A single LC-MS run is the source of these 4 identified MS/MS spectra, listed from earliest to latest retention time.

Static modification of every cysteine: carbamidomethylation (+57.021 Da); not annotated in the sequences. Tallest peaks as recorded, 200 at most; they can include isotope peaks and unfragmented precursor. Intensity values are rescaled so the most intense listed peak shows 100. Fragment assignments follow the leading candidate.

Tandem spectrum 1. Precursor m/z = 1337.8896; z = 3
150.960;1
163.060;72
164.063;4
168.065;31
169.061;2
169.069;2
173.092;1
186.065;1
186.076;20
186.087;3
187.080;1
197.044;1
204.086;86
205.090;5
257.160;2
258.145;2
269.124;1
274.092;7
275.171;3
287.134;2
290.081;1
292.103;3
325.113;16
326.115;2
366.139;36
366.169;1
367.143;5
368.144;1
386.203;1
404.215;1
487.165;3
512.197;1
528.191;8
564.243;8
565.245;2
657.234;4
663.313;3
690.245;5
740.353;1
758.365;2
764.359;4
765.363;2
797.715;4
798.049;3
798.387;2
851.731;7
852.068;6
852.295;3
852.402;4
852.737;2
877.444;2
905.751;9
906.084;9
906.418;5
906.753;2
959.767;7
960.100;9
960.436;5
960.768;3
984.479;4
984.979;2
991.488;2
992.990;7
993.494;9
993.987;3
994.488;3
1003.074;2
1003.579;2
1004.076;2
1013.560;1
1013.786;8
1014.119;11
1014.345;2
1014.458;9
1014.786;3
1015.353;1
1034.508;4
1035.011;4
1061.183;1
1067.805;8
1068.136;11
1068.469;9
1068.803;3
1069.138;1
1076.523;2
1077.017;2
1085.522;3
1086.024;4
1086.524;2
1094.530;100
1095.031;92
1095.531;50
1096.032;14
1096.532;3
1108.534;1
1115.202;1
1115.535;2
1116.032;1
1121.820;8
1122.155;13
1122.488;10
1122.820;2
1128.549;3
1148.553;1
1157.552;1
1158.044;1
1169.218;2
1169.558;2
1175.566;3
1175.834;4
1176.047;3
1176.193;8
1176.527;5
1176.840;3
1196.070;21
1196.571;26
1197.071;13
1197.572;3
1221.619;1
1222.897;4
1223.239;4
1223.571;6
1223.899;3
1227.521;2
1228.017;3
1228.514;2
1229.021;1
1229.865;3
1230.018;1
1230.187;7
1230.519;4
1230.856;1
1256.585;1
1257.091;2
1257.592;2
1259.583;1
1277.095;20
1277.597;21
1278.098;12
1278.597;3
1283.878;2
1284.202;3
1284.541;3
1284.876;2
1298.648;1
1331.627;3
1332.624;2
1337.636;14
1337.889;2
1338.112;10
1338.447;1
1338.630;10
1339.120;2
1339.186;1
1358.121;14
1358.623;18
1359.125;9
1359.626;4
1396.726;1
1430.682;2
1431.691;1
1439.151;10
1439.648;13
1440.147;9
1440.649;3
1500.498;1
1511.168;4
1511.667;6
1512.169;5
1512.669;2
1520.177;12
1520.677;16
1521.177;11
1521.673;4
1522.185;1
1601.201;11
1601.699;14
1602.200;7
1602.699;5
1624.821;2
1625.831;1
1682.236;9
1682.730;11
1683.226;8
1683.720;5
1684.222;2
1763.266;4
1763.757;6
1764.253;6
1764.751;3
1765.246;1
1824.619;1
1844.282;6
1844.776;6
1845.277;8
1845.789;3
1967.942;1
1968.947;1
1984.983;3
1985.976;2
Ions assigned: 168.065: oxonium HexNAc-2H2O, 169.061: b2-NH3, 169.069: oxonium HexNAc-2H2O 13C, 173.092: int(TA), 186.076: oxonium HexNAc-H2O, 186.087: b2, 187.080: oxonium HexNAc-H2O 13C, 204.086: oxonium HexNAc, 205.090: oxonium HexNAc 13C, 257.160: y2-H2O, 258.145: y2-NH3, 269.124: b3-H2O, 275.171: y2, 287.134: b3, 290.081: int(CE), 366.139: oxonium HexHexNAc, 367.143: oxonium HexHexNAc 13C, 368.144: oxonium HexHexNAc 13C2, 386.203: y3-H2O, 404.215: y3, 528.191: oxonium Hex2HexNAc, 564.243: y4, 565.245: y4 13C, 663.313: y5, 740.353: b8-H2O, 758.365: b8, 764.359: y6, 765.363: y6 13C, 797.715: Y2 3+, 798.049: Y2 3+ 13C, 798.387: Y2 3+ 13C2, 851.731: Y3 3+, 852.068: Y3 3+ 13C, 852.402: Y3 3+ 13C2, 852.737: Y3 3+ 13C3, 877.444: y7, 905.751: Y4 3+, 906.084: Y4 3+ 13C, 906.418: Y4 3+ 13C2, 906.753: Y4 3+ 13C3, 959.767: Y5 3+, 960.100: Y5 3+ 13C, 960.436: Y5 3+ 13C2, 960.768: Y5 3+ 13C3, 991.488: y8, 992.990: Y0 2+, 993.494: Y0 2+ 13C, 993.987: Y0 2+ 13C2, 994.488: Y0 2+ 13C3, 1094.530: Y1 2+, 1095.031: Y1 2+ 13C, 1095.531: Y1 2+ 13C2, 1096.032: Y1 2+ 13C3, 1108.534: b11, 1128.549: y9, 1196.070: Y2 2+, 1196.571: Y2 2+ 13C, 1197.071: Y2 2+ 13C2, 1197.572: Y2 2+ 13C3, 1221.619: b12, 1277.095: Y3 2+, 1277.597: Y3 2+ 13C, 1278.098: Y3 2+ 13C2, 1278.597: Y3 2+ 13C3, 1298.648: y11, 1337.889: precursor 3+, 1358.121: Y4 2+, 1358.623: Y4 2+ 13C, 1359.125: Y4 2+ 13C2, 1359.626: Y4 2+ 13C3, 1439.151: Y5 2+, 1439.648: Y5 2+ 13C, 1440.147: Y5 2+ 13C2, 1440.649: Y5 2+ 13C3, 1984.983: Y0, 1985.976: Y0 13C
Putative peptide: GQTAESLAVHNITVCEQK, glycosylated (about 2027 Da of glycan, composition uncertain)
ID confidence: 90%

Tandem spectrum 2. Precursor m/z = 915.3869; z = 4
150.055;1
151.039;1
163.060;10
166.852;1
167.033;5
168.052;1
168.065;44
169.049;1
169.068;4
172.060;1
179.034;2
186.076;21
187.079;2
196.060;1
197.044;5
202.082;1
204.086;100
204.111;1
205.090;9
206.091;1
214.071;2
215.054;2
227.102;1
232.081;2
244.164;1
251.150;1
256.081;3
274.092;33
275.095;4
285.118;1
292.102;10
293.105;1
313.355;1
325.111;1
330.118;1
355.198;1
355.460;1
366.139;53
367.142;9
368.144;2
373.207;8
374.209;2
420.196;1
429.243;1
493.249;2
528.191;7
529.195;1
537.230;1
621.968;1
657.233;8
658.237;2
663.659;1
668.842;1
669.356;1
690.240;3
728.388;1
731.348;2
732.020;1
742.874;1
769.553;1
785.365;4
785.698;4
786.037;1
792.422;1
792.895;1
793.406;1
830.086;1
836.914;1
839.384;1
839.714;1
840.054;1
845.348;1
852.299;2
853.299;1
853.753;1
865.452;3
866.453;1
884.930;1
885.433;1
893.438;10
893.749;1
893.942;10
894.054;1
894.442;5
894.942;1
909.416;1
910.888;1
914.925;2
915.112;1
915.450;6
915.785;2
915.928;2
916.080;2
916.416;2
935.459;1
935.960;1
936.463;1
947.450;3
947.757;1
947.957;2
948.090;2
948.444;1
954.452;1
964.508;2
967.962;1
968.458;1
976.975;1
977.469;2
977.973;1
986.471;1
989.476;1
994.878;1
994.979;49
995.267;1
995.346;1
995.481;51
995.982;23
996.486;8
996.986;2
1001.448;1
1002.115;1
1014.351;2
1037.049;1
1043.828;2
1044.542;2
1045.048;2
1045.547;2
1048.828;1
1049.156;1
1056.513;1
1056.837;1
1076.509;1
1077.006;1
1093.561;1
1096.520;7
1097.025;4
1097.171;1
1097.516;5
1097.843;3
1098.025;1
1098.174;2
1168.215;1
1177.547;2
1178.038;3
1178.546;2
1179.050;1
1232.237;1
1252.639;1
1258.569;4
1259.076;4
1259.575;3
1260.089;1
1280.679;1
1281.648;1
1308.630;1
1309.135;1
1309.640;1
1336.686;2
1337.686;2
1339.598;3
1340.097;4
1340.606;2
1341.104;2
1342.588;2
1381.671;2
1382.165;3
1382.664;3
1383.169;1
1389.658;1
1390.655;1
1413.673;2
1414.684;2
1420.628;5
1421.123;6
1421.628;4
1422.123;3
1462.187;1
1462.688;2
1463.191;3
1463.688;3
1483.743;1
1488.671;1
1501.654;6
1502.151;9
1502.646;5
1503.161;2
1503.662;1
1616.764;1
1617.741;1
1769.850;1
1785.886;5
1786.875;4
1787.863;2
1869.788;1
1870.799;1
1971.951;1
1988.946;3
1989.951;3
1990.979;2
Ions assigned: 168.065: oxonium HexNAc-2H2O, 169.068: oxonium HexNAc-2H2O 13C, 186.076: oxonium HexNAc-H2O, 187.079: oxonium HexNAc-H2O 13C, 202.082: b2, 204.086: oxonium HexNAc, 205.090: oxonium HexNAc 13C, 206.091: oxonium HexNAc 13C2, 227.102: int(PE), 274.092: oxonium NeuAc-H2O, 275.095: oxonium NeuAc-H2O 13C, 285.118: b3-H2O, 292.102: oxonium NeuAc, 293.105: oxonium NeuAc 13C, 355.198: y3-H2O, 366.139: oxonium HexHexNAc, 367.142: oxonium HexHexNAc 13C, 368.144: oxonium HexHexNAc 13C2, 373.207: y3, 374.209: y3 13C, 493.249: int(HNLQ), 528.191: oxonium Hex2HexNAc, 529.195: oxonium Hex2HexNAc 13C, 657.233: oxonium HexHexNAcNeuAc, 658.237: oxonium HexHexNAcNeuAc 13C, 663.659: Y1 3+, 731.348: Y2 3+, 785.365: Y3 3+, 785.698: Y3 3+ 13C, 786.037: Y3 3+ 13C2, 792.895: y14 2+, 839.384: Y4 3+, 839.714: Y4 3+ 13C, 840.054: Y4 3+ 13C2, 865.452: y7, 866.453: y7 13C, 893.438: Y0 2+, 893.942: Y0 2+ 13C, 894.442: Y0 2+ 13C2, 894.942: Y0 2+ 13C3, 994.979: Y1 2+, 995.481: Y1 2+ 13C, 995.982: Y1 2+ 13C2, 996.486: Y1 2+ 13C3, 1093.561: y9, 1096.520: Y2 2+, 1097.025: Y2 2+ 13C, 1177.547: Y3 2+, 1178.038: Y3 2+ 13C, 1178.546: Y3 2+ 13C2, 1179.050: Y3 2+ 13C3, 1258.569: Y4 2+, 1259.076: Y4 2+ 13C, 1259.575: Y4 2+ 13C2, 1336.686: y12, 1337.686: y12 13C, 1339.598: Y5 2+, 1340.097: Y5 2+ 13C, 1340.606: Y5 2+ 13C2, 1341.104: Y5 2+ 13C3, 1413.673: b13, 1414.684: b13 13C, 1483.743: y13, 1785.886: Y0, 1786.875: Y0 13C, 1988.946: Y1, 1989.951: Y1 13C
Putative peptide: N[Glycan:HexNAc3Hex6NeuAc1]STFGSVEVHNLQPEK
ID confidence: 90%
Calculated monoisotopic mass: 3657.5198 Da
Backbone bonds with an ion: 6 of 15
Order taken from the database: N1-S2, G5-V7, E8-V9, H10-Q13, P14-K16

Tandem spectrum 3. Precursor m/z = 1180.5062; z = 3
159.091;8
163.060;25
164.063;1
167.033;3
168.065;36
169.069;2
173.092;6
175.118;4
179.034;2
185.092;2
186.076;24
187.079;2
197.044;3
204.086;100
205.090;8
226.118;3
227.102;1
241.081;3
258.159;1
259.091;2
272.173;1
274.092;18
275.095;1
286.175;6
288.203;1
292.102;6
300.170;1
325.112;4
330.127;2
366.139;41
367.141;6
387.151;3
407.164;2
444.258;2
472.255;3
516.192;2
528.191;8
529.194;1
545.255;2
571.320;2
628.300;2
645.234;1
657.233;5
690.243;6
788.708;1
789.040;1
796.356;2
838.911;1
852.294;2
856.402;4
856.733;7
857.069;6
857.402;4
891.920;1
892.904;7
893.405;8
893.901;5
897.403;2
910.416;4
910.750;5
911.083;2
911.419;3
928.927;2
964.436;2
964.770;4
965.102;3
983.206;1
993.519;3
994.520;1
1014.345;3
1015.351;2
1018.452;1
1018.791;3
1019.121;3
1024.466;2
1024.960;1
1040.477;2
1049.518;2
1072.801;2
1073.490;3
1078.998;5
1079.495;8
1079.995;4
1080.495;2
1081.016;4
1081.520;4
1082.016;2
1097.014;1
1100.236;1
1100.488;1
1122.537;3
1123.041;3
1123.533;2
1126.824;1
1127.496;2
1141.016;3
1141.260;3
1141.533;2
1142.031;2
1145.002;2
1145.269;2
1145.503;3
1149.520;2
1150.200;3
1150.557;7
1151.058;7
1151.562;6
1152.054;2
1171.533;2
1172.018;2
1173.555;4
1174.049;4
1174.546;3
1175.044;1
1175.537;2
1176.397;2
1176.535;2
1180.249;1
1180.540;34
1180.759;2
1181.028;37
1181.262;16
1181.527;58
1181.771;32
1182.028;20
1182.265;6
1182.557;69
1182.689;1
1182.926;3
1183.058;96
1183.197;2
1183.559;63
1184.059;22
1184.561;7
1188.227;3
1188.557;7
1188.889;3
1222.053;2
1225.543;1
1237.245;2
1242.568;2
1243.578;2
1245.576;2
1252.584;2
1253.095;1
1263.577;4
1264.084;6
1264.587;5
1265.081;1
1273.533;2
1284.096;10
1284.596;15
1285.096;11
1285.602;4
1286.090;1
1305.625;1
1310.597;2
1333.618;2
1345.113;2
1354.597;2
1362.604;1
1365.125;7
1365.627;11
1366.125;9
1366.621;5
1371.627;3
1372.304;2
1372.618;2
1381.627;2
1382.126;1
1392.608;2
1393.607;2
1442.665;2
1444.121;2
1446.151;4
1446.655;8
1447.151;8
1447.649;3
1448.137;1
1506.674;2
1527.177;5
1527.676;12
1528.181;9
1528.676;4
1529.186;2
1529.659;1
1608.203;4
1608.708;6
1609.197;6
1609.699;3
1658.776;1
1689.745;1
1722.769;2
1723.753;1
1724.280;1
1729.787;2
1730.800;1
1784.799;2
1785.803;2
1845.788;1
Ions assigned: 159.091: immonium W, 168.065: oxonium HexNAc-2H2O, 169.069: oxonium HexNAc-2H2O 13C, 173.092: b2, 175.118: y1, 186.076: oxonium HexNAc-H2O, 187.079: oxonium HexNAc-H2O 13C, 204.086: oxonium HexNAc, 205.090: oxonium HexNAc 13C, 272.173: int(LW-CO), 286.175: b3, 300.170: int(LW), 366.139: oxonium HexHexNAc, 367.141: oxonium HexHexNAc 13C, 444.258: a4, 472.255: b4, 528.191: oxonium Hex2HexNAc, 529.194: oxonium Hex2HexNAc 13C, 571.320: b5, 856.402: Y2 3+, 856.733: Y2 3+ 13C, 857.069: Y2 3+ 13C2, 857.402: Y2 3+ 13C3, 910.416: Y3 3+, 910.750: Y3 3+ 13C, 911.083: Y3 3+ 13C2, 911.419: Y3 3+ 13C3, 964.436: Y4 3+, 964.770: Y4 3+ 13C, 965.102: Y4 3+ 13C2, 1081.016: Y0 2+, 1081.520: Y0 2+ 13C, 1082.016: Y0 2+ 13C2, 1149.520: y10-NH3, 1182.557: Y1 2+, 1183.058: Y1 2+ 13C, 1183.559: Y1 2+ 13C2, 1184.059: Y1 2+ 13C3, 1284.096: Y2 2+, 1284.596: Y2 2+ 13C, 1285.096: Y2 2+ 13C2, 1285.602: Y2 2+ 13C3, 1365.125: Y3 2+, 1365.627: Y3 2+ 13C, 1366.125: Y3 2+ 13C2, 1366.621: Y3 2+ 13C3, 1446.151: Y4 2+, 1446.655: Y4 2+ 13C, 1447.151: Y4 2+ 13C2, 1447.649: Y4 2+ 13C3, 1527.177: Y5 2+, 1527.676: Y5 2+ 13C, 1528.181: Y5 2+ 13C2, 1528.676: Y5 2+ 13C3
Putative peptide: TALWVATDHNM[Oxidation]DNTSTVLR with an N-glycan of about 1378 Da, composition not settled
ID confidence: 90%

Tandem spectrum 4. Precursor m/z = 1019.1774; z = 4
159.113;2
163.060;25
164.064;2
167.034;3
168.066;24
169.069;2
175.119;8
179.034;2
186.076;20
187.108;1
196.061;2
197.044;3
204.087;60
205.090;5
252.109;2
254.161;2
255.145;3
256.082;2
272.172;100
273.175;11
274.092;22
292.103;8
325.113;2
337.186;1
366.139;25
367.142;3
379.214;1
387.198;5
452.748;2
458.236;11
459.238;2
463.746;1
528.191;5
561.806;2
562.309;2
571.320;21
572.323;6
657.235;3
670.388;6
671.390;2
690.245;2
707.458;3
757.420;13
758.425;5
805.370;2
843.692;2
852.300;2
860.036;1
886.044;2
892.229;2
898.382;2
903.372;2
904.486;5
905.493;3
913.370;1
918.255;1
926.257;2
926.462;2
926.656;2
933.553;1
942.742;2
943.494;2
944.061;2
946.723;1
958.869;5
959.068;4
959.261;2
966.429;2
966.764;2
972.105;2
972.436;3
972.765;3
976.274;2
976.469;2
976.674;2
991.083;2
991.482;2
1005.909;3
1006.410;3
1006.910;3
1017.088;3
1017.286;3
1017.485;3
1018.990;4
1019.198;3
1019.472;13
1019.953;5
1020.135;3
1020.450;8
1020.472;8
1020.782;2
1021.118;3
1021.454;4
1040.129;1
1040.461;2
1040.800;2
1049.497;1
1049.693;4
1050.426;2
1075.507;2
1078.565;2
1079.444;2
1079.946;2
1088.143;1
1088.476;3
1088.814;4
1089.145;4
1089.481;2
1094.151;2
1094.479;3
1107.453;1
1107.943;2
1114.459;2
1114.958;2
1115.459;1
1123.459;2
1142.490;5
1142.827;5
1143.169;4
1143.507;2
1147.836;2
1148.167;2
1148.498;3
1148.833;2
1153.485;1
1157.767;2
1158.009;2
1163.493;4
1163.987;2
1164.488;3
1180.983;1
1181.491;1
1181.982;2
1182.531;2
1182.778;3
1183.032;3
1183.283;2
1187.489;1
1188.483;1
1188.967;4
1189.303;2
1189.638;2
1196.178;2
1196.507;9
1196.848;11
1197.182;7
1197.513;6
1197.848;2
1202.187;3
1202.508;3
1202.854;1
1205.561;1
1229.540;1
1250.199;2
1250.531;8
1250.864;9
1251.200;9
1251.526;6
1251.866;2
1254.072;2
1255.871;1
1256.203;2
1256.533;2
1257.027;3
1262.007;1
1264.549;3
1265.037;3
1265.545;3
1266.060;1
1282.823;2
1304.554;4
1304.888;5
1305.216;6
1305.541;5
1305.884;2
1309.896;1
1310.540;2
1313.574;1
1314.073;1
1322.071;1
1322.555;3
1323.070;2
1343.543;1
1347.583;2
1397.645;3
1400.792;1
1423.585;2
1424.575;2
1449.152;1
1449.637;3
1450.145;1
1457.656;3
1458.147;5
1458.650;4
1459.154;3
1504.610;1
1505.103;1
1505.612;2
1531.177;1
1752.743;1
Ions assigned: 159.113: int(SV-CO), 168.066: oxonium HexNAc-2H2O, 169.069: oxonium HexNAc-2H2O 13C, 175.119: y1, 186.076: oxonium HexNAc-H2O, 187.108: int(SV), 204.087: oxonium HexNAc, 205.090: oxonium HexNAc 13C, 252.109: b2, 254.161: y2-H2O, 255.145: y2-NH3, 272.172: y2, 273.175: y2 13C, 366.139: oxonium HexHexNAc, 367.142: oxonium HexHexNAc 13C, 387.198: y3, 452.748: y8 2+, 458.236: y4, 459.238: y4 13C, 528.191: oxonium Hex2HexNAc, 571.320: y5, 572.323: y5 13C, 670.388: y6, 671.390: y6 13C, 757.420: y7, 758.425: y7 13C, 904.486: y8, 905.493: y8 13C, 972.105: Y1 3+, 972.436: Y1 3+ 13C, 972.765: Y1 3+ 13C2, 1147.836: Y4 3+, 1148.167: Y4 3+ 13C, 1148.498: Y4 3+ 13C2, 1148.833: Y4 3+ 13C3, 1457.656: Y1 2+, 1458.147: Y1 2+ 13C, 1458.650: Y1 2+ 13C2, 1459.154: Y1 2+ 13C3
Putative peptide: HNNDTQHIWESDSNEFSVIADPR with an N-glycan of about 1362 Da, composition not settled
ID confidence: 90%

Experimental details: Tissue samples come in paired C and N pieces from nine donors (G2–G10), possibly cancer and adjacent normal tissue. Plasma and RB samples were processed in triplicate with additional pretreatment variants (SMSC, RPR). Digestion enzyme: trypsin. The method of fragmentation was HCD.